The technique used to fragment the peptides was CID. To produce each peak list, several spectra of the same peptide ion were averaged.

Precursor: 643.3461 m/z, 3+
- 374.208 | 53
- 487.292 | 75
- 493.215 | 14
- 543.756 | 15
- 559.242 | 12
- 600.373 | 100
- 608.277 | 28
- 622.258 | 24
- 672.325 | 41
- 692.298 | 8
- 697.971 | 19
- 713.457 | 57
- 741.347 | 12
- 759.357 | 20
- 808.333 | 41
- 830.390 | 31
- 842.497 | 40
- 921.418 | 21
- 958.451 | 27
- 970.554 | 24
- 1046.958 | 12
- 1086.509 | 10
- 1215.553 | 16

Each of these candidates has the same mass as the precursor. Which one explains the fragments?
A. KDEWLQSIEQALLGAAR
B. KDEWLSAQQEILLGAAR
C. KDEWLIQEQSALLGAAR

B

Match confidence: 0.99
Peaks accounted for: 374.208 y(4) | 487.292 y(5) | 543.756 b(9) 2+ | 559.242 b(4) | 600.373 y(6) | 608.277 b(10) 2+ | 672.325 b(5) | 713.457 y(7) | 741.347 b(6)-H2O | 759.357 b(6) | 830.390 b(7) | 842.497 y(8) | 958.451 b(8) | 970.554 y(9) | 1086.509 b(9) | 1215.553 b(10)